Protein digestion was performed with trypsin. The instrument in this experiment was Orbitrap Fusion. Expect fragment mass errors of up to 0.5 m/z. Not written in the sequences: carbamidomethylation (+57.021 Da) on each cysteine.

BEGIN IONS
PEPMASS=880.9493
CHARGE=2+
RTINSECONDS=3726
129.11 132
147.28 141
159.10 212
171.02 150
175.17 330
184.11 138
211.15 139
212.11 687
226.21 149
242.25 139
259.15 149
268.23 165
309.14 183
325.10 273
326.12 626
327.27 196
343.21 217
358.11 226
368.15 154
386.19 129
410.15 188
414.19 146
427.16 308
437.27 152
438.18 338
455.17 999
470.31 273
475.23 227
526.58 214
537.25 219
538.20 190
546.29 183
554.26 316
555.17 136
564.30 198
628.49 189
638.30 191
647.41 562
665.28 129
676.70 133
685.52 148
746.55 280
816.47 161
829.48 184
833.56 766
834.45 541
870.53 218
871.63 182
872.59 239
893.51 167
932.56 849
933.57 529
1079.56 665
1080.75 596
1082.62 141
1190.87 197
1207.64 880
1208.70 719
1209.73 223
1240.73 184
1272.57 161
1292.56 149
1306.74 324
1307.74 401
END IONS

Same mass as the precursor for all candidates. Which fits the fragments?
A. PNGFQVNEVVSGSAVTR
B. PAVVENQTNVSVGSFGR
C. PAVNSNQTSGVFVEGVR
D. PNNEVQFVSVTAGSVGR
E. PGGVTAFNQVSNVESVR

PNNEVQFVSVTAGSVGR, option D. Matched b and y ions per candidate: 4 for A, 2 for B, 4 for C, 15 for D and 3 for E.

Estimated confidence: 98%
Fragment assignments: y1 (175.17), y5 (475.23), y6 (546.29), y7 (647.41), y8 (746.55), y9 (833.56), y10 (932.56), y11 (1079.56), y12 (1207.64), y13 (1306.74), b2 (212.11), b3 (326.12), b4 (455.17), b5 (554.26), b7 (829.48), y9-NH3 (816.47), b3-NH3 (309.14), b4-H2O (437.27), b4-NH3 (438.18), b5-NH3 (537.25), b6-NH3 (665.28), a2 (184.11), a4 (427.16), b5 iso1 (555.17), y10 iso1 (933.57), y12 iso1 (1208.70)